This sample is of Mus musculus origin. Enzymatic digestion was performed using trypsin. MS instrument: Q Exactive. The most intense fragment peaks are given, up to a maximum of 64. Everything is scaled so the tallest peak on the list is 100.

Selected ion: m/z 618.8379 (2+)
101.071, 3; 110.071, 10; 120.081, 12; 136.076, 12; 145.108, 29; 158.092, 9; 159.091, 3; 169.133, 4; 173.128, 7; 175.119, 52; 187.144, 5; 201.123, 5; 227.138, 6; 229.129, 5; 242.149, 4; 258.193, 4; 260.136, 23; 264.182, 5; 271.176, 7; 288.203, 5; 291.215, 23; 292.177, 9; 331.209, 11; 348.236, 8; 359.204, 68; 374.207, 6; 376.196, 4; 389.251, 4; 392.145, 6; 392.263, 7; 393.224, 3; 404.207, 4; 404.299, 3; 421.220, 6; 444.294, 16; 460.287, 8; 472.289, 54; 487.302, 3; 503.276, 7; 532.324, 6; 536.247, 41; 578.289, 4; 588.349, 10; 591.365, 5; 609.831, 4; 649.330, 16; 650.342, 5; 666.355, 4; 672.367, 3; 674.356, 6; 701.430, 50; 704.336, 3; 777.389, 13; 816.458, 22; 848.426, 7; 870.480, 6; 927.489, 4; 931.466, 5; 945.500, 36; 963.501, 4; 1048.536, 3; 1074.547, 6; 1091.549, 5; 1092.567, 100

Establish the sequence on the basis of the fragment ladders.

From precursor m/z 618.8379 and charge 2+, the neutral mass comes to 1235.661 Da.

y series from the C-terminal end, starting value H2O + H+ (19.018):
y1 175.119: +156.101 = R
y2 288.203: +113.084 = L/I
y3 389.251: +101.048 = T
y4 460.287: +71.036 = A
y5 588.349: +128.062 = Q
y6 701.430: +113.081 = L/I
y7 816.458: +115.028 = D
y8 945.500: +129.042 = E
MH+ exceeds the last y ion by 291.17, corresponding to F with the terminal +144.10

The b ladder begins at 1.007 (a proton) and is read from the N-terminus:
b1 292.177: +291.170 = F with the terminal +144.10
b2 421.220: +129.043 = E
b3 536.247: +115.027 = D
b4 649.330: +113.083 = L/I
b5 777.389: +128.059 = Q
b6 848.426: +71.037 = A
Interval from the last b ion to the full peptide (MH+ less H2O): 370.23 = an unassigned stretch

Record: peptide [+144.1021]-FEDLQATLR, matched; mass 1235.663 Da, calculated. These steps cannot tell L from I.

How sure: 0.99
Assigned peaks:
* 101.071 = immonium Q
* 120.081 = immonium F
* 145.108 = intact tag
* 158.092 = y1-NH3+
* 175.119 = y1+
* 264.182 = a1+
* 271.176 = y2-NH3+
* 288.203 = y2+
* 292.177 = b1+
* 389.251 = y3+
* 393.224 = a2+
* 421.220 = b2+
* 460.287 = y4+
* 536.247 = b3+
* 588.349 = y5+
* 609.831 = prec-H2O++
* 649.330 = b4+
* 701.430 = y6+
* 777.389 = b5+
* 816.458 = y7+
* 848.426 = b6+
* 927.489 = y8-H2O+
* 931.466 = b7-H2O+
* 945.500 = y8+